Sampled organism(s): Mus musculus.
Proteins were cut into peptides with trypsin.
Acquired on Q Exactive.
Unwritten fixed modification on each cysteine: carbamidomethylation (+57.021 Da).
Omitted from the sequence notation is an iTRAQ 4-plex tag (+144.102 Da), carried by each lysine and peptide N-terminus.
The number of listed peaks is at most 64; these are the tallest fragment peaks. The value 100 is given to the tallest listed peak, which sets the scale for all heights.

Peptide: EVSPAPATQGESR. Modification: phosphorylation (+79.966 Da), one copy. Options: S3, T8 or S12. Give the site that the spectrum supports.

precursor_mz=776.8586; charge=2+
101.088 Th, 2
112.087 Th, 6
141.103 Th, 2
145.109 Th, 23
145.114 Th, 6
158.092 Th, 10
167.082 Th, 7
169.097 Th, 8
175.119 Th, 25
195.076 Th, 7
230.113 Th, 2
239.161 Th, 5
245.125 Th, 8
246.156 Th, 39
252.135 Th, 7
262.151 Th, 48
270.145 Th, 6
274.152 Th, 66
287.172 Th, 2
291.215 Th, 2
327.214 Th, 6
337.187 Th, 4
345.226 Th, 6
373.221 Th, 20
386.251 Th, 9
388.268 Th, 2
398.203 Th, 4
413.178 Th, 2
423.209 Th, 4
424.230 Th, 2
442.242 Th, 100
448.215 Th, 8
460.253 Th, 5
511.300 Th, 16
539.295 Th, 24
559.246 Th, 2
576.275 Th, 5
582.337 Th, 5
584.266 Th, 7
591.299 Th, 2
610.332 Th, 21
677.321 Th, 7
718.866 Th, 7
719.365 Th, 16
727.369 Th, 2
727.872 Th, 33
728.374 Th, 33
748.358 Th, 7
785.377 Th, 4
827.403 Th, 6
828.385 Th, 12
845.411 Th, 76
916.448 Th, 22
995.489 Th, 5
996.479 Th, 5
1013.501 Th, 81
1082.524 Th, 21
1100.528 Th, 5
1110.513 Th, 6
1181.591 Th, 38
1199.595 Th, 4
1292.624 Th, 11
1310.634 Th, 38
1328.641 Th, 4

It sits on S3: EVS[Phospho]PAPATQGESR. With the modification on S3 there is a fit to y8 at 845.411, y9 at 916.448 and y10 at 1013.501; with it on T8 there is not. The fragment evidence, y2 at 262.151, y8 at 845.411 and y10 at 1013.501, agrees with S3 but not with S12.

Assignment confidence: almost certain
Fragment assignments: {"b3-H3PO4": 442.242, "y10": 1013.501, "y8": 845.411, "b1": 274.152, "y2": 262.151, "a1": 246.156, "y12-H3PO4": 1181.591, "prec-H3PO4++ isotope": 728.374, "prec-H3PO4++": 727.872, "y1": 175.119, "b4-H3PO4": 539.295, "tag ion": 145.109, "y9": 916.448, "b5-H3PO4": 610.332, "y11-H3PO4": 1082.524, "b2": 373.221, "y8-NH3": 828.385, "y1-NH3": 158.092, "y4": 448.215, "y2-NH3": 245.125, "int(PA)": 169.097, "int(PATQGE)": 584.266, "y6": 677.321, "int(PAT-H2O)": 252.135, "y7": 748.358, "y8-H2O": 827.403, "immonium R-NH3": 112.087, "int(PAT)": 270.145, "a2": 345.226, "y5": 576.275, "y10-H2O": 995.489, "y10-NH3": 996.479, "int(PATQ)": 398.203, "y8++": 423.209, "int(PAPA)": 337.187, "int(TQ)": 230.113, "int(PA-CO)": 141.103, "y12-H3PO4++": 591.299, "y5-NH3": 559.246}